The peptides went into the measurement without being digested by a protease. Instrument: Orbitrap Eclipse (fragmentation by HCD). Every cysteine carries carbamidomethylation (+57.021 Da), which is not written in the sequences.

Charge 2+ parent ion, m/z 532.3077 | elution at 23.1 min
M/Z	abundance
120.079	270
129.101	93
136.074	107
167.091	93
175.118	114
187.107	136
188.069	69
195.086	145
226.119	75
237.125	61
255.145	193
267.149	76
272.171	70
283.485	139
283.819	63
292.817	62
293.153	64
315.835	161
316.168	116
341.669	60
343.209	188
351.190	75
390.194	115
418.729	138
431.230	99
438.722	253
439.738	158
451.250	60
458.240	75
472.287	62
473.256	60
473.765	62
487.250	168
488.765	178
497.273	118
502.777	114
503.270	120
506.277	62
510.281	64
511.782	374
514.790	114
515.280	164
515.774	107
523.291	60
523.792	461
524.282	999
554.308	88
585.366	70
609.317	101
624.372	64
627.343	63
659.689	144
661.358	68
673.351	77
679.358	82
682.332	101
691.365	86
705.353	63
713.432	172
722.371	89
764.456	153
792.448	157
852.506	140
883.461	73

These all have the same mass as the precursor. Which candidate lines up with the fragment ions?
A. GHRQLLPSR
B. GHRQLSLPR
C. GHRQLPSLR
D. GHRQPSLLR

Answer: B
How many b and y ions match? 6 for A, 9 for B, 6 for C and 5 for D.

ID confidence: 99%
Assigned peaks: 167.091 (a2), 175.118 (y1), 195.086 (b2), 255.145 (y2-NH3), 272.171 (y2), 351.190 (b3), 472.287 (y4), 523.792 (p-NH3++), 585.366 (y5), 661.358 (b6-H2O), 679.358 (b6), 713.432 (y6), 792.448 (b7), 852.506 (y7-NH3)